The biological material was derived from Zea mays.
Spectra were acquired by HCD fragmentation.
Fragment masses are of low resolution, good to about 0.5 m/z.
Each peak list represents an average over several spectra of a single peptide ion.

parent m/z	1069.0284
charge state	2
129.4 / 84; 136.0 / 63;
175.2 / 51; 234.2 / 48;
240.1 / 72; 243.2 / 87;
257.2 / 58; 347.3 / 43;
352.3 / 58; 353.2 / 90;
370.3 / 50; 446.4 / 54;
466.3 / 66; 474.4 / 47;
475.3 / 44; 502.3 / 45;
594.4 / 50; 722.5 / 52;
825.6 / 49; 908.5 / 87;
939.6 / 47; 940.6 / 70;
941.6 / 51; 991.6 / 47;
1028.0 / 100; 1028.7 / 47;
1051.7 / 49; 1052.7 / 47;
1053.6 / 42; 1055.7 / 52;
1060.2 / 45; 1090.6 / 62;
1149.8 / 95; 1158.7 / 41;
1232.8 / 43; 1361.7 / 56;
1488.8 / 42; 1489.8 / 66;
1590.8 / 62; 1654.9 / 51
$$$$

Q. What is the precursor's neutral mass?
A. 2136.042 Da, which is the difference m/z − 1.00728 multiplied by 2.

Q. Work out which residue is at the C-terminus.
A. Arginine, i.e. R.

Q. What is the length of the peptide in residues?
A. Number of residues: 16.

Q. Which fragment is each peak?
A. 136.0 -> immonium Y, 175.2 -> y1, 240.1 -> b2-NH3, 257.2 -> b2, 352.3 -> b3-H2O, 353.2 -> b3-NH3, 370.3 -> b3, 466.3 -> y3, 594.4 -> y4, 722.5 -> y5, 908.5 -> y6, 1055.7 -> y7, 1060.2 -> p-H2O²⁺, 1654.9 -> y12

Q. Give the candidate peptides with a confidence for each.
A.
1. QQLLTQEQIM(ox)WQQYQR | 99%

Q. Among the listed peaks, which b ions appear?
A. b2 and b3.

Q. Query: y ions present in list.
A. y1, y3, y4, y5, y6, y7 and y12.

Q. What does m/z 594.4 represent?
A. The ion y4 accounts for m/z 594.4: the last 4 residues (QYQR), charge 1+.